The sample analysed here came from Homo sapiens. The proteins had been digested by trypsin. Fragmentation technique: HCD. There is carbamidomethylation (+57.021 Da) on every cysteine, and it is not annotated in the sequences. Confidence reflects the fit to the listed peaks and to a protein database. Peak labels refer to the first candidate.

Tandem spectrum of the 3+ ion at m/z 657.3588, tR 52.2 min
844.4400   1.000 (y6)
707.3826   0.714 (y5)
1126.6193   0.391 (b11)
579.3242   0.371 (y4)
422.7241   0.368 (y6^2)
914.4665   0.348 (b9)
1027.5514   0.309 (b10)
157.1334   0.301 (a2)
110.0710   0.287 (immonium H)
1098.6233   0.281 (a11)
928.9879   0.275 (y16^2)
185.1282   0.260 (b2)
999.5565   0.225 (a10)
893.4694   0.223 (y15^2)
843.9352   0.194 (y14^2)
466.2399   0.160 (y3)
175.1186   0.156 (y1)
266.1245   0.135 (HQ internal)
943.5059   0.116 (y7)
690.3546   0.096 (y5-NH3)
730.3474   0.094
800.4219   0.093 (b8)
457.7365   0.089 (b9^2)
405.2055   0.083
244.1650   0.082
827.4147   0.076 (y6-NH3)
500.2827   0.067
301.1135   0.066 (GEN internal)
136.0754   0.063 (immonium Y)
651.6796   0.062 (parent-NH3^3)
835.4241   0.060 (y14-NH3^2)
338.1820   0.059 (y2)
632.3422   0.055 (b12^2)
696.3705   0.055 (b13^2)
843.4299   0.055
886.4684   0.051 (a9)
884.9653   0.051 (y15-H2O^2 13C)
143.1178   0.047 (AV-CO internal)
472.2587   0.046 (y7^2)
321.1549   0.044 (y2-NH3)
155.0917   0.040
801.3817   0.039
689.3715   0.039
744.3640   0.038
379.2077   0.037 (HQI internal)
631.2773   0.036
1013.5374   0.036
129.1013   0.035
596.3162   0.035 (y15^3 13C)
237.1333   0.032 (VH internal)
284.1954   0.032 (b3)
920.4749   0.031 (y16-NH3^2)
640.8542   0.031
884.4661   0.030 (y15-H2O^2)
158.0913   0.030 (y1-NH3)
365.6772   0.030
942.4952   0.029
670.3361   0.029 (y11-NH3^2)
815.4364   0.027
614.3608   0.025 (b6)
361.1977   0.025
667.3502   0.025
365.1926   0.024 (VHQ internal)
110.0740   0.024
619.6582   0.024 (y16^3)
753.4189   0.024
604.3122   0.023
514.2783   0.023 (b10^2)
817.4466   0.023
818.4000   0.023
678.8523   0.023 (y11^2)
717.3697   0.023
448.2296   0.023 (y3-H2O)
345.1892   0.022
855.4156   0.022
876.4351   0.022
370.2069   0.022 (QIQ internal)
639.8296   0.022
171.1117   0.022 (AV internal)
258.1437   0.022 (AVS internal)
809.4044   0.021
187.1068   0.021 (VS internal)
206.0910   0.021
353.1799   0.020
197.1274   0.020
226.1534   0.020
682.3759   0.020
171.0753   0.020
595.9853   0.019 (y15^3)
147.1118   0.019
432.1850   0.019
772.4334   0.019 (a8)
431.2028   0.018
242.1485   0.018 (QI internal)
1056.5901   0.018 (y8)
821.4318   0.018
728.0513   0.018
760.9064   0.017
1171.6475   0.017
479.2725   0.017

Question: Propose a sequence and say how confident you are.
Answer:
1) LAVSSRGENLVHQIQYR (near certain)